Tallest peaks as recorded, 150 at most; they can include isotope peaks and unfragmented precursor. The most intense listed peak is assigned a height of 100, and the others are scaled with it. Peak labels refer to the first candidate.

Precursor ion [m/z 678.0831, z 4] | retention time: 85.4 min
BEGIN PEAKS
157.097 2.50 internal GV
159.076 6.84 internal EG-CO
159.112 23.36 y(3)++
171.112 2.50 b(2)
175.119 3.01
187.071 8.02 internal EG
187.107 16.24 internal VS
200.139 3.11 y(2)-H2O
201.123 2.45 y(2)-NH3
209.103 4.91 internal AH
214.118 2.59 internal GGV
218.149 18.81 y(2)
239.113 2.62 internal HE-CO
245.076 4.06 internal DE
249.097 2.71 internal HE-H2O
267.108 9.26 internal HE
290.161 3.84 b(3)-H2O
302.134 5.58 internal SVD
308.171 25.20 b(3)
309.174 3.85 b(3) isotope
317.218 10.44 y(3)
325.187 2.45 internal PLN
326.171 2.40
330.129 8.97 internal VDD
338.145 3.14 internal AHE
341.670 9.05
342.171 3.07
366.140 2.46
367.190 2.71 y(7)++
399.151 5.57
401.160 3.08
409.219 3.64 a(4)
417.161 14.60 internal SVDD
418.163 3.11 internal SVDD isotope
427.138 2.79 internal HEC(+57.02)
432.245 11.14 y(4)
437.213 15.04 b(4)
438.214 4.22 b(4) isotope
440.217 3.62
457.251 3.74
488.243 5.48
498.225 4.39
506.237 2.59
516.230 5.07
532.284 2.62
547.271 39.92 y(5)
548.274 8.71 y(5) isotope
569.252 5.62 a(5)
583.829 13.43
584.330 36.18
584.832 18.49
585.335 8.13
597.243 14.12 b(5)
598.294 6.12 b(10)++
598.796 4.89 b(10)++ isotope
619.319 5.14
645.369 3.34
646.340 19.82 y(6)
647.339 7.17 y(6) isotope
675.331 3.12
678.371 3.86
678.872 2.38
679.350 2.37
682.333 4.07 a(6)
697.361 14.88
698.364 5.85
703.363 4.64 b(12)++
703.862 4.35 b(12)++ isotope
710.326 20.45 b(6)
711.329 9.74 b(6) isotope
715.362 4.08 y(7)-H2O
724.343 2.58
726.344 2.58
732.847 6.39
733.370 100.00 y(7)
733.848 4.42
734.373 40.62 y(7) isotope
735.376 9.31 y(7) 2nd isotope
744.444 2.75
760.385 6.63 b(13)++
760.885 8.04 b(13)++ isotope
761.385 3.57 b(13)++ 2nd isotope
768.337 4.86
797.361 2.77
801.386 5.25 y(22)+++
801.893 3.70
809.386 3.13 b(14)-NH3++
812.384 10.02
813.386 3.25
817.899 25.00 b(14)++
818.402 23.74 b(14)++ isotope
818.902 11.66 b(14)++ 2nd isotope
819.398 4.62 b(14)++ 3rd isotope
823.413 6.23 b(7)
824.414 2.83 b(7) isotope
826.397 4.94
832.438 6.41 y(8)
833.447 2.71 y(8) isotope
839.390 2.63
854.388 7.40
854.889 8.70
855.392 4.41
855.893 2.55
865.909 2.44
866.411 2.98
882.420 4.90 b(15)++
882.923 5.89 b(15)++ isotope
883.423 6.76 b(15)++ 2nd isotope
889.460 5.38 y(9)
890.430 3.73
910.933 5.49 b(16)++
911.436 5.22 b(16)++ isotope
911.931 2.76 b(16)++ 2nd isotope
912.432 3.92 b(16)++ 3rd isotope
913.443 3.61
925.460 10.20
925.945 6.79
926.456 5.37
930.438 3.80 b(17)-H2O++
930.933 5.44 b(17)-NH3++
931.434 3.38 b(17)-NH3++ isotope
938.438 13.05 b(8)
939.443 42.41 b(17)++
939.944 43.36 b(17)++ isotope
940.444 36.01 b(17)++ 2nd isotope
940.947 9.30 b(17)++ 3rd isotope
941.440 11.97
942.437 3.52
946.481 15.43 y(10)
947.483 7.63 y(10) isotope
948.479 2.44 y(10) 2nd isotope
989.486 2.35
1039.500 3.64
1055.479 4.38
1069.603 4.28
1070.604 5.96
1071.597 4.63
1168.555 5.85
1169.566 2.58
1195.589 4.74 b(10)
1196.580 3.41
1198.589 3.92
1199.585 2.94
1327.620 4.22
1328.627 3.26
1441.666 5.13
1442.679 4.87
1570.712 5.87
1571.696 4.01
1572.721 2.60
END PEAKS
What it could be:
  VAHEC(+57.02)ILDTRPLNDEGGVSVDDVAK, 99%
Bonds covered: 20 of 24
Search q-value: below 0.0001
Protein: Glycine dehydrogenase (decarboxylating) (gcvP, Q5LLG8)
Location: 800-824
Neutral mass: 2708.303 Da

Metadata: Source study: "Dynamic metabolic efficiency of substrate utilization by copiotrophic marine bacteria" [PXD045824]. Species in the dataset: Alteromonas macleodii and Ruegeria pomeroyi DSS-3. The sample: strain: DSS-3; material: cells; medium: acetate. Digest: trypsin. The experiment used Orbitrap Fusion as its mass spectrometer.